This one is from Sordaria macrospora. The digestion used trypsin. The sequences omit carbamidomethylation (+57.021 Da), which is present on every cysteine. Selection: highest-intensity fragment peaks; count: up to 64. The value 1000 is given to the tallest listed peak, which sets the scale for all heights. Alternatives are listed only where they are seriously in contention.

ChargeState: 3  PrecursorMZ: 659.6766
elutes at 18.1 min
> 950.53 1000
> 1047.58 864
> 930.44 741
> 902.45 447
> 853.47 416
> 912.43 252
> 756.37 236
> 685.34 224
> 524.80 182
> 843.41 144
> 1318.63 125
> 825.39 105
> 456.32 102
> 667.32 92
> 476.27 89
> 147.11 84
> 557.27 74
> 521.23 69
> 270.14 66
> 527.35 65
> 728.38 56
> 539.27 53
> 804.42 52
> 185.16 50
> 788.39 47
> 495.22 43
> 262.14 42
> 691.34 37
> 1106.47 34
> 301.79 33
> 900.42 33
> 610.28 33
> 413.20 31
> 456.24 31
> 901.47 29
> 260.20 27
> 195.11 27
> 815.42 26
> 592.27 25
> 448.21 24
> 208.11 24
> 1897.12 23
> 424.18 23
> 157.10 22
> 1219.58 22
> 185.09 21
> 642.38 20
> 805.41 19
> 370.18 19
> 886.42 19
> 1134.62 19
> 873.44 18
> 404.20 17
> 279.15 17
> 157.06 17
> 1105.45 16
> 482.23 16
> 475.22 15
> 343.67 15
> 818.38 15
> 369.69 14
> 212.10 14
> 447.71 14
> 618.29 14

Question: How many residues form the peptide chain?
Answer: 20 residues long.

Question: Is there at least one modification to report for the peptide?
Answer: None to report.

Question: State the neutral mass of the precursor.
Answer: Subtract 1.00728 from the m/z and multiply the result by 3: 1976.008 Da.

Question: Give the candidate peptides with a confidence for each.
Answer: RGGQGTQASSPPPNDAPVIK
Confidence: near certain, 99%
Next best: none

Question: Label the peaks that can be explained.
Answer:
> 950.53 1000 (y9+)
> 1047.58 864 (y10+)
> 930.44 741 (b10+)
> 902.45 447 (y19-NH3++)
> 853.47 416 (y8+)
> 912.43 252 (b10-H2O+)
> 756.37 236 (b8+)
> 685.34 224 (b7+)
> 524.80 182 (n/a)
> 843.41 144 (b9+)
> 1318.63 125 (b14-NH3+)
> 825.39 105 (b9-H2O+)
> 456.32 102 (y4+)
> 667.32 92 (b7-H2O+)
> 476.27 89 (n/a)
> 147.11 84 (y1+)
> 557.27 74 (b6+)
> 521.23 69 (internal PPPND)
> 270.14 66 (b6-H2O++)
> 527.35 65 (y5+)
> 728.38 56 (a8+)
> 539.27 53 (b6-H2O+)
> 804.42 52 (n/a)
> 185.16 50 (n/a)
> 788.39 47 (n/a)
> 495.22 43 (internal PPNDA)
> 262.14 42 (n/a)
> 691.34 37 (n/a)
> 1106.47 34 (n/a)
> 301.79 33 (n/a)
> 900.42 33 (n/a)
> 610.28 33 (n/a)
> 413.20 31 (b9-H2O++)
> 456.24 31 (b5+)
> 901.47 29 (n/a)
> 260.20 27 (y2+)
> 195.11 27 (internal PP)
> 815.42 26 (a9+)
> 592.27 25 (n/a)
> 448.21 24 (n/a)
> 208.11 24 (n/a)
> 1897.12 23 (n/a)
> 424.18 23 (internal PPND)
> 157.10 22 (internal SP-CO)
> 1219.58 22 (n/a)
> 185.09 21 (internal SP)
> 642.38 20 (y6+)
> 805.41 19 (n/a)
> 370.18 19 (b8-NH3++)
> 886.42 19 (n/a)
> 1134.62 19 (y11+)
> 873.44 18 (y18-H2O++)
> 404.20 17 (n/a)
> 279.15 17 (b6++)
> 157.06 17 (n/a)
> 1105.45 16 (n/a)
> 482.23 16 (n/a)
> 475.22 15 (n/a)
> 343.67 15 (n/a)
> 818.38 15 (n/a)
> 369.69 14 (b8-H2O++)
> 212.10 14 (internal PN)
> 447.71 14 (n/a)
> 618.29 14 (n/a)

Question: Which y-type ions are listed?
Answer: y1, y2, y4, y5, y6, y8, y9, y10 and y11.

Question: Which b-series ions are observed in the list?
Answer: b5, b6, b7, b8, b9 and b10.

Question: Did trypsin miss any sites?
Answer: Cleavage did not occur after R1; the total is 1.